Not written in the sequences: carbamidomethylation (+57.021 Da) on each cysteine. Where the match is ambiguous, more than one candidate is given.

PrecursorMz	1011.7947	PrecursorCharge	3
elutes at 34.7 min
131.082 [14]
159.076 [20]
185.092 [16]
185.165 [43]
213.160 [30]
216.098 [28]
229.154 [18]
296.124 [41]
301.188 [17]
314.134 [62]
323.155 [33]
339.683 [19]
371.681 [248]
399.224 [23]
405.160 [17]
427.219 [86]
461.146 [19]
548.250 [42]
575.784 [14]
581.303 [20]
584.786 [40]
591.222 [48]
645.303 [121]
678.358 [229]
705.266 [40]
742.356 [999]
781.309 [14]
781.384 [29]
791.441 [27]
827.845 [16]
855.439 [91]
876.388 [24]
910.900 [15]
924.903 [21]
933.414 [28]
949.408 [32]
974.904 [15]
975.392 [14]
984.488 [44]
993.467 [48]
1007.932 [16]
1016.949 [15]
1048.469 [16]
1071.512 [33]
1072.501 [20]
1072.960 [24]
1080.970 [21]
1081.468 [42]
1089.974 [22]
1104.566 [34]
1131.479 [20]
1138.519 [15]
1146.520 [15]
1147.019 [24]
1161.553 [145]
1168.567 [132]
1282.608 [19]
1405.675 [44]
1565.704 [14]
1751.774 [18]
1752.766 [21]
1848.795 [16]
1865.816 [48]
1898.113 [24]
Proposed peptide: LVSAEGSHPDPAPFCADNPSELPPPM[+15.9949]ER
P(correct): 0.98
Competing matches: nothing close
Modified residues: oxidation on M26; Bonds covered: 14 of 27; From protein: Segment polarity protein dishevelled homolog DVL-3 (DVL3, Q92997); Residues: 78-105; Protein's organism: Homo sapiens; Neutral mass: 3032.362 Da; Specificity: one end was not made by the enzyme; Residues whose order the peaks leave open: L1-V2, S3-H8, P9-D10, P11-A12, P13-F14, A16-D17, P25-R28
Assigned peaks: 131.082: int SA-CO, 159.076: int SA, 185.092: int PS, 185.165: a2, 213.160: b2, 296.124: int PSE-H2O, 314.134: int PSE, 323.155: y5++, 339.683: y6-CH4SO++, 371.681: y6++, 405.160: int PFC, 427.219: int PSEL, 461.146: int CADN, 548.250: y4, 575.784: y10-H2O++, 581.303: y5-CH4SO, 584.786: y10++, 591.222: int PFCAD, 645.303: y5, 678.358: y6-CH4SO, 705.266: int PFCADN, 742.356: y6, 781.384: b8, 791.441: y7-CH4SO, 855.439: y7, 876.388: b17++, 924.903: b18-NH3++, 933.414: b18++, 984.488: y8, 993.467: b10, 1071.512: y9, 1072.501: b11-H2O, 1080.970: b21-H2O++, 1081.468: b21-NH3++, 1089.974: b21++, 1104.566: y10-CH4SO, 1146.520: b22++, 1147.019: b22++ iso1, 1161.553: b12, 1168.567: y10, 1282.608: y11, 1405.675: b14, 1565.704: b15, 1751.774: b17, 1752.766: b17 iso1, 1848.795: b18-NH3, 1865.816: b18

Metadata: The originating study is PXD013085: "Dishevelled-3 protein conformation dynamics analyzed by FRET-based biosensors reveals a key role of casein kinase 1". Organism(s): Homo sapiens. Experimental condition: strain: HEK293; material: immunoprecipitated FLAG-DVL3 gel band from cells; genotype: FLAG-DVL3 overexpression; extract: TiO2 phosphopeptide enrichment; method: nanoLC-MS/MS DDA HCD, 65 min gradient. The digest was prepared with trypsin. Peptide fragmentation: HCD.